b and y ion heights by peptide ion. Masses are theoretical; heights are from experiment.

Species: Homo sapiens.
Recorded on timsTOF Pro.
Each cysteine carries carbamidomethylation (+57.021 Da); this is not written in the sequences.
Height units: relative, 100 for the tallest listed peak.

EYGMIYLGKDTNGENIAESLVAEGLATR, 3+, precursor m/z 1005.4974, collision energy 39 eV
899.92   100 [b(16)²⁺]
935.44   92 [b(17)²⁺]
594.26   91 [b(5)]
1278.10   61 [b(24)²⁺]
1185.07   59 [b(22)²⁺]
816.46   56 [y(8)]
1149.55   53 [b(21)²⁺]
1043.48   53 [b(19)²⁺]
722.39   52 [y(14)²⁺]
1361.69   51 [y(26)²⁺]
1145.62   49 [y(11)]
717.39   48 [y(7)]
1249.59   46 [b(23)²⁺]
929.54   45 [y(9)]
1370.16   45 [b(26)²⁺]
350.13   44 [b(3)]
1334.64   43 [b(25)²⁺]
1267.66   42 [y(24)²⁺]
646.35   39 [y(6)]
870.41   38 [b(7)]
347.20   31 [y(3)]
927.43   30 [b(8)]
999.96   25 [b(18)²⁺]
757.32   25 [b(6)]
517.31   22 [y(5)]
1211.12   21 [y(23)²⁺]
1016.57   19 [y(10)]
1271.60   15 [b(11)]
1216.65   13 [y(12)]
636.30   5 [b(11)²⁺]

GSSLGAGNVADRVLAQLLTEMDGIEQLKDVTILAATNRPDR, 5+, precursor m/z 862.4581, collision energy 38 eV
805.44   100 [b(17)²⁺]
900.46   82 [y(8)]
748.89   72 [b(16)²⁺]
644.30   66 [b(8)]
1027.07   64 [y(18)²⁺]
592.80   63 [b(13)²⁺]
1293.66   63 [y(23)²⁺]
1042.54   59 [b(21)²⁺]
402.20   52 [b(5)]
721.39   50 [y(13)²⁺]
861.98   49 [b(18)²⁺]
345.18   48 [b(4)]
1085.53   48 [b(12)]
1055.58   44 [y(19)²⁺]
841.98   35 [y(15)²⁺]
657.34   28 [y(5)]
1013.55   26 [y(9)]
814.41   25 [b(10)]
829.43   17 [y(7)]
970.53   16 [y(17)²⁺]
473.24   8 [b(6)]

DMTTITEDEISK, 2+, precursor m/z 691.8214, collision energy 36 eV
720.34   100 [y(6)]
449.17   95 [b(4)]
821.39   56 [y(7)]
934.47   43 [y(8)]
348.12   39 [b(3)]
1035.52   37 [y(9)]
476.27   33 [y(4)]
591.30   28 [y(5)]
1136.57   22 [y(10)]
792.34   7 [b(7)]

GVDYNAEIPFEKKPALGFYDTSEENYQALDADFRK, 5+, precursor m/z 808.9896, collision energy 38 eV
735.35   100 [y(12)²⁺]
1275.59   72 [y(22)²⁺]
636.35   65 [y(5)]
432.73   61 [y(7)²⁺]
1063.55   59 [y(9)]
1106.50   51 [y(18)²⁺]
843.39   44 [y(14)²⁺]
565.31   43 [y(4)]
864.46   42 [y(7)]
450.28   40 [y(3)]
893.92   37 [y(15)²⁺]
751.37   34 [y(6)]
862.39   33 [b(8)]
1135.01   24 [y(19)²⁺]
1685.78   21 [y(14)]
746.38   11 [b(13)²⁺]
935.49   11 [y(8)]

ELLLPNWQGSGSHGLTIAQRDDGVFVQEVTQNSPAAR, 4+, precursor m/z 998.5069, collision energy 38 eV
356.22   100 [b(3)]
469.30   98 [b(4)]
243.13   87 [b(2)]
1200.60   83 [y(11)]
422.72   69 [y(8)²⁺]
501.28   62 [y(5)]
844.43   60 [y(8)]
566.35   55 [b(5)]
866.48   39 [b(7)]
743.38   29 [y(7)]
943.50   8 [y(9)]
1195.61   8 [b(11)]
1201.61   8 [y(22)²⁺]
1396.21   8 [b(26)²⁺]

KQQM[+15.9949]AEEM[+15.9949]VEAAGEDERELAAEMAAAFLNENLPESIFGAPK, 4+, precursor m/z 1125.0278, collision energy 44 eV
519.29   100 [y(5)]
618.77   85 [b(10)²⁺]
1376.10   82 [b(25)²⁺]
945.50   65 [y(9)]
1103.98   52 [b(19)²⁺]
719.41   43 [y(7)]
1058.59   43 [y(10)]
1415.72   34 [y(13)]